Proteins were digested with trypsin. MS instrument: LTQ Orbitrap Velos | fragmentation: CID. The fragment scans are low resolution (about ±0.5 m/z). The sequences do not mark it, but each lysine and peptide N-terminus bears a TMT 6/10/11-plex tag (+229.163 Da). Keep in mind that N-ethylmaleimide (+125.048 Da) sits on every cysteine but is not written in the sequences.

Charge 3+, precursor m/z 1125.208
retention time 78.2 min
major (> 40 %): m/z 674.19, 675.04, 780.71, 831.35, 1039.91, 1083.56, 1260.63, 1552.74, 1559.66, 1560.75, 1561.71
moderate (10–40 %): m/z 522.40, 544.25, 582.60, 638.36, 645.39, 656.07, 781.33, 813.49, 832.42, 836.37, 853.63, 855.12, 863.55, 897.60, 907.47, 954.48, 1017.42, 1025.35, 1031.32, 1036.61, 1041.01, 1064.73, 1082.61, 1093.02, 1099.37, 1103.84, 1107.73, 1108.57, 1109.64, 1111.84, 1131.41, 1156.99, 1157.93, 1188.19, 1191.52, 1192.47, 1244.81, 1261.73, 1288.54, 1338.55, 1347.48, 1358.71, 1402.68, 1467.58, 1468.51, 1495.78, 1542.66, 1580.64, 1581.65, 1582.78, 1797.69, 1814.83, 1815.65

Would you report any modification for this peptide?
None.

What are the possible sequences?
GGEATWSGSEFEISFPDSPGAQAQADHLPR
Reliability: 99%

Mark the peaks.
m/z 1560.75: y15 M+1
m/z 1559.66: y15
m/z 780.71: y15++
m/z 831.35: b6
m/z 1260.63: y12
m/z 1467.58: b12
m/z 1468.51: b12 M+1
m/z 1191.52: b10
m/z 645.39: b5
m/z 897.60: y17++
m/z 522.40: y4
m/z 1261.73: y12 M+1
m/z 907.47: y8
m/z 832.42: b6 M+1
m/z 1156.99: y21++
m/z 582.60: y11++
m/z 1814.83: b15
m/z 1347.48: y13
m/z 1017.42: y9-H2O
m/z 1338.55: b11
m/z 544.25: b4
m/z 813.49: b6-H2O or y23-H2O+++
m/z 1542.66: b28-H2O++ or y15-NH3
m/z 836.37: y7
m/z 1580.64: b13

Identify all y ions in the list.
y4, y7, y8, y11, y12, y13, y15, y17 and y21.

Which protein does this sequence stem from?
Golgi reassembly-stacking protein 1 (Gorasp1, Q91X51), residues 359 to 388.

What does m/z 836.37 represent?
That peak, m/z 836.37, is y7: the last 7 residues (QADHLPR), charge 1+.

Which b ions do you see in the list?
b4, b5, b6, b10, b11, b12, b13 and b15.